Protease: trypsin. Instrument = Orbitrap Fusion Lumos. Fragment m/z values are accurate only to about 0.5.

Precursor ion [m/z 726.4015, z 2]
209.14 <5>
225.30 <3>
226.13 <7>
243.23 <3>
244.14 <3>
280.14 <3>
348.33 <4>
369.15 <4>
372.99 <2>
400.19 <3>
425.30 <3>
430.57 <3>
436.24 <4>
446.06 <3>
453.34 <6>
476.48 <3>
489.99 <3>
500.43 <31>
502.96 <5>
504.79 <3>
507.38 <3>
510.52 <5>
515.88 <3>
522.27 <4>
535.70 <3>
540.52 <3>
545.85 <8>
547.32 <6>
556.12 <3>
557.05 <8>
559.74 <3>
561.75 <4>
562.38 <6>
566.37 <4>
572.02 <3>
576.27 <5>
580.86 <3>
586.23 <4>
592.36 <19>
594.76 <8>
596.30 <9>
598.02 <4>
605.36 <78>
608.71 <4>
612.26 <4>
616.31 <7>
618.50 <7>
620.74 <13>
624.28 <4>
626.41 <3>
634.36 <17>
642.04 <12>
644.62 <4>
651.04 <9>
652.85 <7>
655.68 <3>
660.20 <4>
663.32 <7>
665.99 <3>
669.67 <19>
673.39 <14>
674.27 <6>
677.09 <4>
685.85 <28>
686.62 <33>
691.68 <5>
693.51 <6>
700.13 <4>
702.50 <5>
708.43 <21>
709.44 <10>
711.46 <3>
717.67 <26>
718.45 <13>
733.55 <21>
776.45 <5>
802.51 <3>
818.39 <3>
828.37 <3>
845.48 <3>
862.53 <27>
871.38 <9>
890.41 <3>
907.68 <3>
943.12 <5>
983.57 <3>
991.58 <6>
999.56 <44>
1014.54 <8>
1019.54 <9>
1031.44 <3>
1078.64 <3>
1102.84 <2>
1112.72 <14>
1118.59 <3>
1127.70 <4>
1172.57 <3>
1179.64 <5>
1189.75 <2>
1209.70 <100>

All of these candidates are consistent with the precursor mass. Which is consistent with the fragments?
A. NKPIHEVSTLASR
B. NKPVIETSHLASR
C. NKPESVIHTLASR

A, peptide NKPIHEVSTLASR.

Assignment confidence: very high, 99%
Ions assigned: 226.13: b2-NH3 | 243.23: b2 | 244.14: y2-H2O | 425.30: a4 | 436.24: b4-NH3 | 453.34: b4 | 500.43: y9²⁺ | 547.32: y5 | 562.38: a5 | 605.36: y11²⁺ | 634.36: y6 | 669.67: y12²⁺ | 702.50: b6-NH3 | 717.67: precursor-H2O²⁺ | 733.55: y7 | 845.48: y8-NH3 | 862.53: y8 | 999.56: y9 | 1112.72: y10 | 1209.70: y11